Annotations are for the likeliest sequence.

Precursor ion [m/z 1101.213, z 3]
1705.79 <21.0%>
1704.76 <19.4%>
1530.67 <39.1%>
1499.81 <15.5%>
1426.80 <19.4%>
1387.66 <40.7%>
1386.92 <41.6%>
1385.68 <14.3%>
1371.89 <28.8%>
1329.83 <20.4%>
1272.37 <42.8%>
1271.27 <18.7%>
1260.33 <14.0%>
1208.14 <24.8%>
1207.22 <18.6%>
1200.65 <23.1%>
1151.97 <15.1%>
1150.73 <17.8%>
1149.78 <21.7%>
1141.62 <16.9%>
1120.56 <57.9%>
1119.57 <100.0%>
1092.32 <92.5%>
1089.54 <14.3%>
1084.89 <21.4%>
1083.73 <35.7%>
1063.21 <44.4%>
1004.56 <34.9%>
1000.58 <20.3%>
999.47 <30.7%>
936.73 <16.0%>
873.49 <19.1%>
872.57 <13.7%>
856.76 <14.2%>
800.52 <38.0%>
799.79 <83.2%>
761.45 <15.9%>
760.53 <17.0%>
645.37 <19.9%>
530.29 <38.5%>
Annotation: 530.29 y5, 645.37 y6, 873.49 y8, 1200.65 y11, 1499.81 y14, 799.79 y15^2+, 856.76 y16^2+, 1092.32 y21^2+, 1149.78 y22^2+, 1207.22 y23^2+, 1271.27 y24^2+, 1063.21 y30^3+, 1004.56 b9, 1119.57 b10, 1386.92 b26^2+, 872.57 b8-NH3, 1120.56 b10 iso1
Match: N[Deamidated]GFIQSLKDDPSQSANVLGEAQKLN[Deamidated]DSQAPK
Confidence: uncertain, 40%
Not ruled out: N[Deamidated]GFIQSLKDDPSQSANVLGEAQ[Deamidated]KLNDSQAPK - outside chance, 35%; N[Deamidated]GFIQSLKDDPSQSAN[Deamidated]VLGEAQKLNDSQAPK - outside chance, 10%; another sequence or form - outside chance, 15%

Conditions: The sample is from Homo sapiens. Experimental condition: material: breast cancer cell line chromatin; extract: chromatin immunoprecipitation (RIME). The sample was digested using trypsin. MS2 spectra: CID, acquired on LTQ Orbitrap Velos. Fragments were measured at unit resolution, so match them within 0.5 m/z.